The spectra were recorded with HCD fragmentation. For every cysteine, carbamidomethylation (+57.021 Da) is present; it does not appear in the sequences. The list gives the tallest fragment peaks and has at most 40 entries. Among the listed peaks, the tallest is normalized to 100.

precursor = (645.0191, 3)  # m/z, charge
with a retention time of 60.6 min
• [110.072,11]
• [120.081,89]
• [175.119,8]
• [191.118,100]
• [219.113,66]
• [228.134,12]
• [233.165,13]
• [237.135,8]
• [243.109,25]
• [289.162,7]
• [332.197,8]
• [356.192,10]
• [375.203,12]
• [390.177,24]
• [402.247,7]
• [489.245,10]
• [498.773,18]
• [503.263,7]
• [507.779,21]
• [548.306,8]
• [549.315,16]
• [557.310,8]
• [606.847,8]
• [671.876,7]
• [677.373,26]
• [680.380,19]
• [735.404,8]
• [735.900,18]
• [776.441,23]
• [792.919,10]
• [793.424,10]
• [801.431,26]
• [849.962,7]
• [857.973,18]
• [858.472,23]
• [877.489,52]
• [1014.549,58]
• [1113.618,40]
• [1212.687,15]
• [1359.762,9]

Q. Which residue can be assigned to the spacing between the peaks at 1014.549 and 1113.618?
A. With a residue mass of 99.068, valine (V) matches the gap of 99.069.

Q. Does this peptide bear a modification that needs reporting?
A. No modification to report.

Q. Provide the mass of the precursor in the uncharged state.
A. 1932.035 Da, calculated as (m/z − 1.00728) × 3.

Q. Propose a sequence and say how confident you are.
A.
- AFLNQFVVHTVQFLNR, firm

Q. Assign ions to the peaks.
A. 175.12 is y1; 289.16 is y2; 402.25 is y3; 549.32 is y4; 677.37 is y5; 776.44 is y6; 877.49 is y7; 1014.55 is y8; 507.78 is y8++; 1113.62 is y9; 557.31 is y9++; 1212.69 is y10; 606.85 is y10++; 1359.76 is y11; 680.38 is y11++; 801.43 is y13++; 857.97 is y14++; 219.11 is b2; 332.20 is b3; 498.77 is y8-H2O++; 548.31 is y9-H2O++; 735.40 is y12-H2O++; 735.90 is y12-NH3++; 792.92 is y13-NH3++; 191.12 is a2; 228.13 is int. LN; 237.14 is int. VH; 243.11 is int. NQ; 356.19 is int. LNQ; 375.20 is int. FLN; 390.18 is int. NQF; 489.25 is int. NQFV; 503.26 is int. FLNQ; 110.07 is immonium H; 120.08 is immonium F; 793.42 is y13-NH3++ isotope; 858.47 is y14++ isotope

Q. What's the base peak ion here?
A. The ion observed at m/z 191.118 is a2. It represents the first 2 residues (AF), charge 1+, minus CO.

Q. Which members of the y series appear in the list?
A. y1, y2, y3, y4, y5, y6, y7, y8, y9, y10, y11, y13 and y14.

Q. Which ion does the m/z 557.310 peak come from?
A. m/z 557.310 = y9++; the last 9 residues (VHTVQFLNR), charge 2+.